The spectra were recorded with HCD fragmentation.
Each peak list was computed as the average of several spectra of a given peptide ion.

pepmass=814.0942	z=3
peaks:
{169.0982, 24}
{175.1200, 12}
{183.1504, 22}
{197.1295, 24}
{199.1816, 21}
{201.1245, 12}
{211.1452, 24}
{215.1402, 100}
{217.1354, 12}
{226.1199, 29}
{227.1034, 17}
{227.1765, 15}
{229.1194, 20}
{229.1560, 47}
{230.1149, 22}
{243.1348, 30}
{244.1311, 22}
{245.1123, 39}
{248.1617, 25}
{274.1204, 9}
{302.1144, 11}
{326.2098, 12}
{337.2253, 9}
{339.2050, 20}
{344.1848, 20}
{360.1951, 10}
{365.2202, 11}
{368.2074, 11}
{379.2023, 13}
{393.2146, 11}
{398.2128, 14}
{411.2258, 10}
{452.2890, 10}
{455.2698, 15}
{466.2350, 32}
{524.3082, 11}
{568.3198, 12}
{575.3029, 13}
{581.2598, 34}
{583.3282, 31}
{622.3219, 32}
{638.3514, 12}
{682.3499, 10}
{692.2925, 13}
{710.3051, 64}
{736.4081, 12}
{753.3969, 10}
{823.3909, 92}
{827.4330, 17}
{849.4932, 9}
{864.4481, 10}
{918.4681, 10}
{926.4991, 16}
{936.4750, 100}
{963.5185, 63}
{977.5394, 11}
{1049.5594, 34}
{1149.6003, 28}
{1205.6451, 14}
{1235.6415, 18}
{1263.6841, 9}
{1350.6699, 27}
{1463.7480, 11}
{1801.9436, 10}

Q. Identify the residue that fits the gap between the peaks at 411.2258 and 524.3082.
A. For a gap of 113.0824, the match is leucine or isoleucine (L/I), with residue mass 113.0841.

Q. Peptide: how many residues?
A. The peptide is 21 residues long.

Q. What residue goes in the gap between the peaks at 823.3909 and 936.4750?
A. gap=113.0841; residue=leucine or isoleucine (L/I); residue mass=113.0841

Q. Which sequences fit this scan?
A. EIPALDPQLLDWLLLEDSMTK
ID confidence: 0.99

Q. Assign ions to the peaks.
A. {"y8": 936.48, "a2": 215.14, "y7": 823.39, "y6": 710.31, "y9": 1049.56, "y5": 581.26, "y4": 466.24, "int(PALDPQ)": 622.32, "b2": 243.13, "int(PQ)": 226.12, "y11": 1350.67, "y2": 248.16, "int(PA)": 169.10, "int(IP)": 211.15, "int(IP-CO)": 183.15, "int(LL-CO)": 199.18, "int(PQL)": 339.21, "int(LD)": 229.12, "y10": 1235.64, "int(LL)": 227.18, "b11": 1205.65, "y3": 379.20, "y6-H2O": 692.29, "int(LD-CO)": 201.12, "int(DW)": 302.11, "y12": 1463.75, "b4-H2O": 393.21, "b9": 977.54, "b5": 524.31, "int(PQLLDW)": 753.40, "y8-H2O": 918.47, "b4": 411.23, "y15": 1801.94, "b8": 864.45, "int(PQLL)": 452.29, "int(DW-CO)": 274.12}

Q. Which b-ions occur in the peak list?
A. b2, b4, b5, b8, b9 and b11.

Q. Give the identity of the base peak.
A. m/z 936.4750 is y8: the last 8 residues (LLEDSMTK), charge 1+.